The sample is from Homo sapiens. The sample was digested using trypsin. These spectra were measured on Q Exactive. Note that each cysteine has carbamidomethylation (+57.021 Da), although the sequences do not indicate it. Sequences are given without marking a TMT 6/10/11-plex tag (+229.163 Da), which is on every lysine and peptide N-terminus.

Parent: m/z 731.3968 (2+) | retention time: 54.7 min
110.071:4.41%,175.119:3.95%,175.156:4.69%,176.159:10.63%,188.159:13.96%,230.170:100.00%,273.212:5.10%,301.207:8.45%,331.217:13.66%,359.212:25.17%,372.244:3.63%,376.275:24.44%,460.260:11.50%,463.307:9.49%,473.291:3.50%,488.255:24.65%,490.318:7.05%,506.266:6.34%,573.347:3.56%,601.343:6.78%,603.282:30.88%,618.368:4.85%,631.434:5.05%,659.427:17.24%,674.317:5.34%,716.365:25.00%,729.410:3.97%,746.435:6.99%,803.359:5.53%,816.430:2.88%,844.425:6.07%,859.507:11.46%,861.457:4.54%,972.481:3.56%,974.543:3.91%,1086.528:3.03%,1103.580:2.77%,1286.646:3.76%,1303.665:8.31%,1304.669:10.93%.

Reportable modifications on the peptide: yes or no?
No modifications to list.

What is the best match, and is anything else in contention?
#1 EELDQQNK | probable

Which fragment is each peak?
tag ion (230.170), b1 (359.212), b4 (716.365), b2 (488.255), y1 (376.275), a1 (331.217), a2 (460.260), y2 (490.318), y4 (746.435), b3 (601.343), b5 (844.425), y5 (861.457), y4-NH3 (729.410), y6 (974.543), b6 (972.481), a3 (573.347), y2-NH3 (473.291), b7 (1086.528), a5 (816.430), y7 (1103.580)

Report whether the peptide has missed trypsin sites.
It has none.